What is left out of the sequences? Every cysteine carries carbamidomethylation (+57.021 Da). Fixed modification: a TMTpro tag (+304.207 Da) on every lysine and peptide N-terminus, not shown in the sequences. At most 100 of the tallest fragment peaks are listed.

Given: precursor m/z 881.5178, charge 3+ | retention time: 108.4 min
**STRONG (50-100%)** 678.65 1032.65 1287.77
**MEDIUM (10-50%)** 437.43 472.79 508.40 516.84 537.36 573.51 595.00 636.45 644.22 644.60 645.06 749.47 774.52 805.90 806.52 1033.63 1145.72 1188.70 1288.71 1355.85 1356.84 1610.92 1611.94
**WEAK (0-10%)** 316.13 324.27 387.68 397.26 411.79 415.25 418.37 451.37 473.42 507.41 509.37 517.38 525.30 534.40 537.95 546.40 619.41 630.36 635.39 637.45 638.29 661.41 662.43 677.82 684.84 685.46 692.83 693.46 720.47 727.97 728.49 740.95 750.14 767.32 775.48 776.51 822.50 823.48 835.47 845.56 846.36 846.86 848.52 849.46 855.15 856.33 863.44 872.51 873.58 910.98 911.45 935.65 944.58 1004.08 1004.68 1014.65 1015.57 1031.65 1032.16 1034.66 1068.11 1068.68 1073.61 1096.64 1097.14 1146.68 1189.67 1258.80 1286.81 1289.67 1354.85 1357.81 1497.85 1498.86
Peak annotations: 451.37 is y1+ +K, 508.40 is y2+ +G, 636.45 is y3+ +Q, 822.50 is y4+ +W, 1032.65 is y6+ +PL, 516.84 is y6++, 1145.72 is y7+ +L, 573.51 is y7++, 1355.85 is y9+ +PI, 678.65 is y9++, 727.97 is y10++ +V, 418.37 is b1+ +I, 661.41 is b3+ +QD, 774.52 is b4+ +L, 873.58 is b5+ +V, 437.43 is b5++, 944.58 is b6+ +A, 472.79 is b6++, 1073.61 is b7+ +E, 537.36 is b7++, 1188.70 is b8+ +D, 595.00 is b8++, 1287.77 is b9+ +V, 644.60 is b9++, 1497.85 is b11+ +PI, 749.47 is b11++, 1610.92 is b12+ +L, 805.90 is b12++, 1004.08 is b15++ +PLW, 1096.64 is b17++ +QG, 619.41 is y3-NH3+, 509.37 is y2+ isotope, 637.45 is y3+ isotope, 662.43 is b3+ isotope, 775.48 is b4+ isotope, 823.48 is y4+ isotope, 1033.63 is y6+ isotope, 1146.68 is y7+ isotope, 1189.67 is b8+ isotope, 1288.71 is b9+ isotope, 1356.84 is y9+ isotope, 1498.86 is b11+ isotope, 1611.94 is b12+ isotope
ID: IQDLVAEDVPILPLWQGK
Confidence in the match: near certain, 99%
Not ruled out: none found
PTMs: only the fixed ones; Elemental formula: C111[13C]14H202N24[15N]4O33; Explained intensity: 78%; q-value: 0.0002; Organism: Streptomyces formicae; Observed mass: 2641.532 Da; Residues whose order the peaks leave open: Q2-D3, P10-I11, P13-L14

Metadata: Source organism: Streptomyces formicae. The sample: material: whole-cell biomass; medium: SFM agar; time: 5 days growth. The enzyme used for digestion was trypsin. Which instrument and fragmentation? Orbitrap Eclipse and CID. The fragment scans are low resolution (about ±0.5 m/z).